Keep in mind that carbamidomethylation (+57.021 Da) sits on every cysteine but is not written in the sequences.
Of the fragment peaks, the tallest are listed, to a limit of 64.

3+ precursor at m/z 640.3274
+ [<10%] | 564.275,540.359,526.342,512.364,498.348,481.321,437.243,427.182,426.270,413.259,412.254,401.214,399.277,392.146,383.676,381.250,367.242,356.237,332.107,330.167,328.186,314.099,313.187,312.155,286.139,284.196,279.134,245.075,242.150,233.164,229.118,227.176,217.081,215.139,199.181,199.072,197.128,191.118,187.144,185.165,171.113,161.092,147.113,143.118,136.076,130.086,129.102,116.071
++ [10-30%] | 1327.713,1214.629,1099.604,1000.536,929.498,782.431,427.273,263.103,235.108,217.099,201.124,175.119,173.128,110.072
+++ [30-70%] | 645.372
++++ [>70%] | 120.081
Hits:
  FDESILDVAFHPLRPY: almost certain
Modified residues: none
Molecular formula: C91H131N21O25
Bond coverage: 10 of 15
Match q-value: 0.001
Order not fixed by the main ion series: F1-D2, S4-I5, P12-R14, P15-Y16
Fragment ions:
Imm-H 110.072
Imm-F 120.081
Imm-Y 136.076
int VA-CO 143.118
int VA 171.113
int SI-CO 173.128
int ES-H2O 199.072
int IL-CO 199.181
int SI 201.124
int ES 217.081
int IL 227.176
int LD 229.118
a2 235.108
int DE 245.075
b2 263.103
y2 279.134
int DVA 286.139
int ESI-H2O 312.155
int DES-H2O 314.099
int LDV 328.186
int ESI 330.167
int DES 332.107
b3 392.146
y5 645.372
y6 782.431
y7 929.498
y8 1000.536
y9 1099.604
y10 1214.629
y11 1327.713

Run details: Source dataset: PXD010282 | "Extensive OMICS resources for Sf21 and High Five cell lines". Species listed for the study: Spodoptera frugiperda and Trichoplusia ni. The digest was prepared with trypsin. Fragments with a clear isotope pattern were recalculated as singly charged ions.